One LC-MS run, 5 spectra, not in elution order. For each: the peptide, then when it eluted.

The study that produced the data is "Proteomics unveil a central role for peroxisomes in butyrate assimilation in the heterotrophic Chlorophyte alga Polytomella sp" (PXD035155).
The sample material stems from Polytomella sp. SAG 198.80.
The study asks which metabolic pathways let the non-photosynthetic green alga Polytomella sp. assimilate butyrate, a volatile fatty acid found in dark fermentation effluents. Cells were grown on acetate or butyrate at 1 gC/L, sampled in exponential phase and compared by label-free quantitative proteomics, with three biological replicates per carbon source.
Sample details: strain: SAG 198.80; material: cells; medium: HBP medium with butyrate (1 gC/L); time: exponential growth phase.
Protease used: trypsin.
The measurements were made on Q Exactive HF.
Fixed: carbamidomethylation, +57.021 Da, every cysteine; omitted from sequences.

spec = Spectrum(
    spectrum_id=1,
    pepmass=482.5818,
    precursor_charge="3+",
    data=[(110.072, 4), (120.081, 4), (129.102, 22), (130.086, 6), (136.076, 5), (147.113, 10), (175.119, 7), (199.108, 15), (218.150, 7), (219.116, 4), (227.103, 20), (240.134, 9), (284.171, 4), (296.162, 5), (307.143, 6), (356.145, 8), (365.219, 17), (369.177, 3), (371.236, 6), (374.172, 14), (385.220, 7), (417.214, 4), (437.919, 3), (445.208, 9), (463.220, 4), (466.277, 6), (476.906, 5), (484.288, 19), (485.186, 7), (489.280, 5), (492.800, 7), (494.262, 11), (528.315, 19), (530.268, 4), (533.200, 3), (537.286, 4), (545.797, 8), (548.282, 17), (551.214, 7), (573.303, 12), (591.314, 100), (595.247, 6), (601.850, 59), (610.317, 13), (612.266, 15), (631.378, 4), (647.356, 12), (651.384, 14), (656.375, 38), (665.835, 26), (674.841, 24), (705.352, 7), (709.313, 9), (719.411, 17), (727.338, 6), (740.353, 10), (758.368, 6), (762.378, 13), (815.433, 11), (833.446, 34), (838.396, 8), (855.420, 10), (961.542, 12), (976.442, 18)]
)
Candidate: PEEEKNKPEFAK
Conf.: very high
Fragment matches: 147.11 y(1) | 218.15 y(2) | 365.22 y(3) | 494.26 y(4) | 591.31 y(5) | 296.16 y(5)²⁺ | 719.41 y(6) | 833.45 y(7) | 961.54 y(8) | 545.80 y(9)²⁺ | 610.32 y(10)²⁺ | 674.84 y(11)²⁺ | 227.10 b(2) | 356.15 b(3) | 485.19 b(4) | 307.14 b(5)²⁺ | 727.34 b(6) | 855.42 b(7) | 129.10 y(1)-H2O | 130.09 y(1)-NH3 | 573.30 y(5)-H2O | 815.43 y(7)-H2O | 537.29 y(9)-NH3²⁺ | 665.84 y(11)-H2O²⁺ | 709.31 b(6)-H2O | 838.40 b(7)-NH3 | 199.11 a(2) | 476.91 precursor-NH3³⁺ | 374.17 int PEF | 445.21 int PEFA | 120.08 immonium F
Retention time: 12.2 min

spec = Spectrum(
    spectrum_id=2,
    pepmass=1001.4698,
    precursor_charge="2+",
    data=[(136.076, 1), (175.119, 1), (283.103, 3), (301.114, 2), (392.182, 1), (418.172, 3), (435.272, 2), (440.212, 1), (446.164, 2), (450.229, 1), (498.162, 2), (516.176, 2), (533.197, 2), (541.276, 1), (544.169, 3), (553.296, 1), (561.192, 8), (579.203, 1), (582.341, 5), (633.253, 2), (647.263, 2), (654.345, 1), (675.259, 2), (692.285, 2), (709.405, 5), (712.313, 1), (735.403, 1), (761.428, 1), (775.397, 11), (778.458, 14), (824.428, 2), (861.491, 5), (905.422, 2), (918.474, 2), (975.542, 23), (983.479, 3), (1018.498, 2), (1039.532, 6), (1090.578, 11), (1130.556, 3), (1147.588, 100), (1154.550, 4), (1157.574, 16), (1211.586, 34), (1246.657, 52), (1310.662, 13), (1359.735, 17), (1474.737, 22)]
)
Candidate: EGNYDLVGN(deam)NM(ox)PVFFIR
Conf.: high
Fragment matches: 175.12 y(1) | 435.27 y(3) | 582.34 y(4) | 778.46 y(6) | 1039.53 y(8) | 1154.55 y(9) | 1211.59 y(10) | 1310.66 y(11) | 301.11 b(3) | 579.20 b(5) | 692.29 b(6) | 761.43 y(6)-NH3 | 975.54 y(8)-CH4SO | 1147.59 y(10)-CH4SO | 1246.66 y(11)-CH4SO | 1359.74 y(12)-CH4SO | 283.10 b(3)-H2O | 446.16 b(4)-H2O | 561.19 b(5)-H2O | 675.26 b(6)-NH3 | 392.18 int YDL | 136.08 immonium Y
Retention time: 48.2 min

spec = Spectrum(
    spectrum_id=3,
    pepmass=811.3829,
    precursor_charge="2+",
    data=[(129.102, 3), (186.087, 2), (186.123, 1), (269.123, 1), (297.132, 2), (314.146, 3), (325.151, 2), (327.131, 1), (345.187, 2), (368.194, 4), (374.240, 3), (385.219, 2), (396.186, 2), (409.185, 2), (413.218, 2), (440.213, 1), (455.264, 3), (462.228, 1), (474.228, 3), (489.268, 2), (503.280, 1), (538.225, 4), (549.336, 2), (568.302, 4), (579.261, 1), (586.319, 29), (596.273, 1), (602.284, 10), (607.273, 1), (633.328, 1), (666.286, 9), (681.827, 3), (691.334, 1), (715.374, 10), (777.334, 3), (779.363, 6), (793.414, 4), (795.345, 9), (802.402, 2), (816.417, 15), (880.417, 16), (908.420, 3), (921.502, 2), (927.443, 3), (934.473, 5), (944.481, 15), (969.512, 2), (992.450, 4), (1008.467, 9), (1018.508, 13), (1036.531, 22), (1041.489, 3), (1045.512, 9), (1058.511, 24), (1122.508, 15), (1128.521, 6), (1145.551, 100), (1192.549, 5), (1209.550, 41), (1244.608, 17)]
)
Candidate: GAANVSNQTIQESM(ox)R
Conf.: very high
Fragment matches: 409.19 y(3) | 538.23 y(4) | 666.29 y(5) | 779.36 y(6) | 880.42 y(7) | 1008.47 y(8) | 1122.51 y(9) | 1209.55 y(10) | 314.15 b(4) | 413.22 b(5) | 345.19 y(3)-CH4SO | 474.23 y(4)-CH4SO | 602.28 y(5)-CH4SO | 715.37 y(6)-CH4SO | 816.42 y(7)-CH4SO | 944.48 y(8)-CH4SO | 1145.55 y(10)-CH4SO | 396.19 b(5)-NH3 | 596.27 b(7)-H2O | 385.22 a(5)
Retention time: 11.3 min

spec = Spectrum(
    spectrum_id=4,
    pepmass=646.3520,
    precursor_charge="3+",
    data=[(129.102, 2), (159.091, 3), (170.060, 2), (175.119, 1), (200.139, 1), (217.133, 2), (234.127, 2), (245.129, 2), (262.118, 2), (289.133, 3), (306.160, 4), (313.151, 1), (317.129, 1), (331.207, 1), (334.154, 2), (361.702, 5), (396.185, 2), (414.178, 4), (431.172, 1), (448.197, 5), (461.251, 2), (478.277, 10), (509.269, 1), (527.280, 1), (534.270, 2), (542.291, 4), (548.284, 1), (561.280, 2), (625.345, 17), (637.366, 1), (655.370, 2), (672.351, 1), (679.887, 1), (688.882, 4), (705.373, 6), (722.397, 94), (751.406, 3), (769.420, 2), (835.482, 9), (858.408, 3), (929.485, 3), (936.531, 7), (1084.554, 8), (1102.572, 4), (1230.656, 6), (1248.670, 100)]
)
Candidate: WFNLKPGSATLPFFGVR
Conf.: very high
Fragment matches: 175.12 y(1) | 331.21 y(3) | 478.28 y(4) | 625.35 y(5) | 722.40 y(6) | 361.70 y(6)²⁺ | 835.48 y(7) | 936.53 y(8) | 1248.67 y(12) | 688.88 y(13)²⁺ | 334.15 b(2) | 448.20 b(3) | 561.28 b(4) | 1102.57 b(10) | 461.25 y(4)-NH3 | 705.37 y(6)-NH3 | 1230.66 y(12)-H2O | 679.89 y(13)-H2O²⁺ | 431.17 b(3)-NH3 | 672.35 b(5)-NH3 | 1084.55 b(10)-H2O | 306.16 a(2) | 217.13 int PF-CO | 245.13 int PF | 262.12 int FN | 313.15 int PGSA | 527.28 int PGSATL | 548.28 int PFFGV | 159.09 immonium W
Retention time: 54.5 min

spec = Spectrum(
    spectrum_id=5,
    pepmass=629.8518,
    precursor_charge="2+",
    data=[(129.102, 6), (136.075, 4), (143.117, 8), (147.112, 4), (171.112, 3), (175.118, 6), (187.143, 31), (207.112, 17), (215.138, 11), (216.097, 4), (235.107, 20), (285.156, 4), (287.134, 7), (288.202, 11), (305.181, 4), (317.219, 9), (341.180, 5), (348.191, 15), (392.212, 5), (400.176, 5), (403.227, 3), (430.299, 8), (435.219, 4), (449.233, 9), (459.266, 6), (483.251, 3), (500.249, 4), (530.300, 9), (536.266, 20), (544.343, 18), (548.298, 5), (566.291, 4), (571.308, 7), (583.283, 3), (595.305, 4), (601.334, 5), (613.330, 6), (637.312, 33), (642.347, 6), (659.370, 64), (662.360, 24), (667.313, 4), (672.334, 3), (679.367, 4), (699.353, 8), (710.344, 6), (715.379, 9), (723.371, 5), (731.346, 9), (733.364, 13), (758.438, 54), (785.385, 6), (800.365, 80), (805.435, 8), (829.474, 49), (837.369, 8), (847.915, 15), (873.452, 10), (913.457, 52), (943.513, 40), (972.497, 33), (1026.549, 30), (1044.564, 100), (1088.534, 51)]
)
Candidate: TLTNAVN(deam)NLGLK
Conf.: high
Fragment matches: 147.11 y(1) | 317.22 y(3) | 430.30 y(4) | 544.34 y(5) | 659.37 y(6) | 758.44 y(7) | 829.47 y(8) | 943.51 y(9) | 1044.56 y(10) | 215.14 b(2) | 129.10 y(1)-H2O | 642.35 y(6)-NH3 | 1026.55 y(10)-H2O | 483.25 b(5)-H2O | 187.14 a(2) | 143.12 int AV-CO | 171.11 int AV | 216.10 int TN | 285.16 int NAV | 287.13 int TNA
Retention time: 28.6 min